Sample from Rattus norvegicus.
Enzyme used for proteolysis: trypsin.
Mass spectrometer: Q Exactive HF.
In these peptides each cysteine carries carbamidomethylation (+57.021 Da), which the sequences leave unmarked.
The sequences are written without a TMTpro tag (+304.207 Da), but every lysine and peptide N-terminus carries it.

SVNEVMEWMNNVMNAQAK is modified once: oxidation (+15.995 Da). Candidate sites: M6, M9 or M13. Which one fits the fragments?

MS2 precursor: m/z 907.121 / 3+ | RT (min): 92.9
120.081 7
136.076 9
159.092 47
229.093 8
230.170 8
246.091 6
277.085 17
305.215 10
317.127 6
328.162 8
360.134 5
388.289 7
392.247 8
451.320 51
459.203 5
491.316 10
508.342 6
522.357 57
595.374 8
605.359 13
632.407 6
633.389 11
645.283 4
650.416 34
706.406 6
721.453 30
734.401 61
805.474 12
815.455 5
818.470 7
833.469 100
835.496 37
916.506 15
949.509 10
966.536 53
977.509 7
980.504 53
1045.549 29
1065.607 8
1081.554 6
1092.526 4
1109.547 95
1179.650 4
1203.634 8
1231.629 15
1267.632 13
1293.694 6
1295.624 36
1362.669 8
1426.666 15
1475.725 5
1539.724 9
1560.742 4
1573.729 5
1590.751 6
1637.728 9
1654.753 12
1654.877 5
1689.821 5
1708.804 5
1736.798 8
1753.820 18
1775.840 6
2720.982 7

It is M6, and not M9, that fits b6 at 980.504, b7 at 1109.547 and b8 at 1295.624. M6 fits y6 at 966.536, b6 at 980.504 and b7 at 1109.547; the alternative, M13, fails to. M6 is the site: SVNEVM[+15.9949]EWMNNVMNAQAK.

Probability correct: 99%
Assigned peaks:
imm. W: 159.092
int(NN): 229.093
int(MN): 246.091
int(M[+15.9949]E): 277.085
whole tag: 305.215
int(MNA): 317.127
int(NNV): 328.162
int(MNN): 360.134
b1: 392.247
y1: 451.320
int(MNNV): 459.203
b2: 491.316
y2: 522.357
b3: 605.359
y3-H2O: 632.407
y3-NH3: 633.389
y3: 650.416
a4: 706.406
y4: 721.453
b4: 734.401
a5: 805.474
b5-H2O: 815.455
y5-NH3: 818.470
b5: 833.469
y5: 835.496
b6-CH4SO: 916.506
y6-NH3: 949.509
y6: 966.536
b6: 980.504
b7-CH4SO: 1045.549
y7: 1065.607
a7: 1081.554
b7-NH3: 1092.526
b7: 1109.547
y8: 1179.650
b8-CH4SO: 1231.629
a8: 1267.632
y9: 1293.694
b8: 1295.624
b9-CH4SO: 1362.669
b9: 1426.666
b11-CH4SO: 1590.751
b11-NH3: 1637.728
b11: 1654.753
b12-CH4SO: 1689.821
b12-NH3: 1736.798
b12: 1753.820